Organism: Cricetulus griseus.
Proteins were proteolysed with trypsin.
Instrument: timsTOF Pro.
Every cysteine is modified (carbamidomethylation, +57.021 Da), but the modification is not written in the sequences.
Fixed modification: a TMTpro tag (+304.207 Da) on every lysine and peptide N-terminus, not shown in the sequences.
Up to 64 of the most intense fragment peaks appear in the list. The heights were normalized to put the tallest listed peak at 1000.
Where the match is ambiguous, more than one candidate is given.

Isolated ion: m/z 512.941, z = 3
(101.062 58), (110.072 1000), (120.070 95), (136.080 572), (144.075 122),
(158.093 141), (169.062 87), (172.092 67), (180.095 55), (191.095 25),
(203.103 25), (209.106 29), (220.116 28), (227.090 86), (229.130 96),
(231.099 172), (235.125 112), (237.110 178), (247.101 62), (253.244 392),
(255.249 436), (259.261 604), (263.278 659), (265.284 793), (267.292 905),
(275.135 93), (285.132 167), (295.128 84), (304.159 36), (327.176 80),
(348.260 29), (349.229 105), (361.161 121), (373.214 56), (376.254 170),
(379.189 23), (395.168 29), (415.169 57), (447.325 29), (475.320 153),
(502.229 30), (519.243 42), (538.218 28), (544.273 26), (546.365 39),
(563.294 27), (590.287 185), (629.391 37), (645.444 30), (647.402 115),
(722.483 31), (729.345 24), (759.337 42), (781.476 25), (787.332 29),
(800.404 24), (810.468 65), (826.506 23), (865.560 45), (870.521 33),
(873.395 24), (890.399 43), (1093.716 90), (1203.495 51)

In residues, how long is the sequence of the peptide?
11 residues long.

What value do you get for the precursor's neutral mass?
The expression (m/z − 1.00728) × 3 evaluates to 1535.801 Da.

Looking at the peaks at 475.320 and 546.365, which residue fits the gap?
The gap comes to 71.045. The residue that fits is alanine (A), residue mass 71.037.

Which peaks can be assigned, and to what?
304.159 y2 +ER, 519.243 y4 +NT, 590.287 y5 +A, 890.399 y7 +YH, 376.254 b1 +A, 475.320 b2 +V, 546.365 b3 +A, 647.402 b4 +T, 810.468 b5 +Y, 158.093 y1-NH3, 502.229 y4-NH3, 873.395 y7-NH3, 629.391 b4-H2O, 348.260 a1, 447.325 a2, 110.072 imm. H

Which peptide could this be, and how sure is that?
AVATYHANTER
Probability correct: 99%

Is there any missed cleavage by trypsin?
It has none.

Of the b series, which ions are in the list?
b1, b2, b3, b4 and b5.

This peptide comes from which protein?
SWI/SNF related, matrix associated, actin dependent regulator of chromatin, subfamily a, member 4 (Smarca4, A0A8C2QJL0), residues 503 to 513.

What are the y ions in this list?
y2, y4, y5 and y7.